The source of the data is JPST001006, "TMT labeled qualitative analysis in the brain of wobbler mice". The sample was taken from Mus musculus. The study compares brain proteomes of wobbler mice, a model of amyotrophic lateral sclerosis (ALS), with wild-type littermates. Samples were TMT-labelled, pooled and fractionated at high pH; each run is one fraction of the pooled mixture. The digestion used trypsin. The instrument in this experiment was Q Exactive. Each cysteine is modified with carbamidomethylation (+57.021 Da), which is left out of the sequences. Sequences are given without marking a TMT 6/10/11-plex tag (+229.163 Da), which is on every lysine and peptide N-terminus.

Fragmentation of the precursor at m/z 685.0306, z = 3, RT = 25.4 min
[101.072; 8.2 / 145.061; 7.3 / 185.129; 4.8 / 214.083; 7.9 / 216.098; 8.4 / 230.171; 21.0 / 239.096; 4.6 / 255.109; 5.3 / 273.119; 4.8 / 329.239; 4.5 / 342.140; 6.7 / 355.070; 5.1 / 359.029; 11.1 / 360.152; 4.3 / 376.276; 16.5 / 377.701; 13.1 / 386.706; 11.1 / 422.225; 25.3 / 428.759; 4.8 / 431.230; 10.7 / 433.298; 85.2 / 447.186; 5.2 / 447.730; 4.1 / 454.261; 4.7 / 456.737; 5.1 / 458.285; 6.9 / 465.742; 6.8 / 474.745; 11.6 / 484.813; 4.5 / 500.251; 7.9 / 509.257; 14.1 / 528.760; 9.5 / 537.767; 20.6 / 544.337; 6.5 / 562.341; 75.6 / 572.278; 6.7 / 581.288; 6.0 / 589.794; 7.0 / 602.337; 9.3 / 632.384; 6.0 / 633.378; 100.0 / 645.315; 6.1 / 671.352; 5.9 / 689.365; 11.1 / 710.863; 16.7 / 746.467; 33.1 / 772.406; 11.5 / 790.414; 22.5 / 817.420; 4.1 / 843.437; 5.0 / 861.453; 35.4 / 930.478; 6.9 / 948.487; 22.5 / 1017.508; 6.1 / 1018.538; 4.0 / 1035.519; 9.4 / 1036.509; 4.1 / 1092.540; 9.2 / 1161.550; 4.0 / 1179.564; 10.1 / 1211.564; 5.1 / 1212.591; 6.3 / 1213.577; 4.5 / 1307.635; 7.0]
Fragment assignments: 376.276 [y1], 433.298 [y2], 562.341 [y3], 633.378 [y4], 746.467 [y5], 329.239 [b1], 458.285 [b2], 602.337 [b4], 689.365 [b5], 790.414 [b6], 861.453 [b7], 948.487 [b8], 1035.519 [b9], 1092.540 [b10], 1179.564 [b11], 1307.635 [b12], 428.759 [y6-H2O 2+], 671.352 [b5-H2O], 772.406 [b6-H2O], 843.437 [b7-H2O], 930.478 [b8-H2O], 1017.508 [b9-H2O], 145.061 [GS internal], 185.129 [LA internal], 216.098 [SQ internal], 255.109 [GSQ-H2O internal], 273.119 [GSQ internal], 360.152 [SGSQ internal], 101.072 [imm(Q)], 230.171 [intact tag]
Suggested sequence: VEGSSTASSGSQLAEGK, probability 99%
Modified residues: only the fixed ones
Chemical formula: C79[13C]8H147N21[15N]2O33
Calculated monoisotopic mass: 2052.0741 Da
Matched intensity: 67%
Bonds covered: 15 of 16
Protein match: Constitutive coactivator of PPAR-gamma-like protein 1 (FAM120A, Q6A0A9)
Residues: 501-517